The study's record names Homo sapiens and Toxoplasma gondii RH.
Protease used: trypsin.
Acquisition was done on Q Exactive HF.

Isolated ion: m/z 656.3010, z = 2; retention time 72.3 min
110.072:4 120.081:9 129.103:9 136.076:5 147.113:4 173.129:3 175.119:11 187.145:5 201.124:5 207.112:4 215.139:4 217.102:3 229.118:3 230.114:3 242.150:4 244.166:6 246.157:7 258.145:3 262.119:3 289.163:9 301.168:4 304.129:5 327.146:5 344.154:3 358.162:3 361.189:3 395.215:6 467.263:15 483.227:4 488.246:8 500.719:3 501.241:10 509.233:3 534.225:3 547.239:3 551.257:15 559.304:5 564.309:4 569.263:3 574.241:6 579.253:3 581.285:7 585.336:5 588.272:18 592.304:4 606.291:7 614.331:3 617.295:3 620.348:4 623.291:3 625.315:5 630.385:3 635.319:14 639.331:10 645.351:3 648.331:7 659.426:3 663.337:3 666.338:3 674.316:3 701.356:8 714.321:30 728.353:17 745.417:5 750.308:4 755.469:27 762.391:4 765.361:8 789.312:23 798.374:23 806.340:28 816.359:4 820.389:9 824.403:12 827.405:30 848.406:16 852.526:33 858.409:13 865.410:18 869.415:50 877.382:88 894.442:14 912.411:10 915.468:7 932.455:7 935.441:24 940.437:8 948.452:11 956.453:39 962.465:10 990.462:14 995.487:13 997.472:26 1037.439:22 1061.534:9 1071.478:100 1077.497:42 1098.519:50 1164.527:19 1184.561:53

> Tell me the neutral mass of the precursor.
Applying (m/z − 1.00728) × 2 yields 1310.587 Da.

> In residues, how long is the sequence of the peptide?
Peptide length = 11 residues.

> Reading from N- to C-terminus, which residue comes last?
Arginine (R)

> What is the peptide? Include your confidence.
FSSLAW(diox)SPDNR (fairly high)

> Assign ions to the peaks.
877.382 y7, 1077.497 y9, 806.340 y6, 789.312 y6-NH3, 1164.527 y10, 588.272 y5, 990.462 y8, 175.119 y1, 501.241 y4, 120.081 F immonium, 289.163 y2, 488.246 b5-H2O, 304.129 b3-H2O, 207.112 a2, 483.227 y4-H2O

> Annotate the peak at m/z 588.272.
Ion: y5. m/z: 588.272. Corresponds to the last 5 residues (SPDNR), charge 1+.

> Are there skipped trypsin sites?
No, none.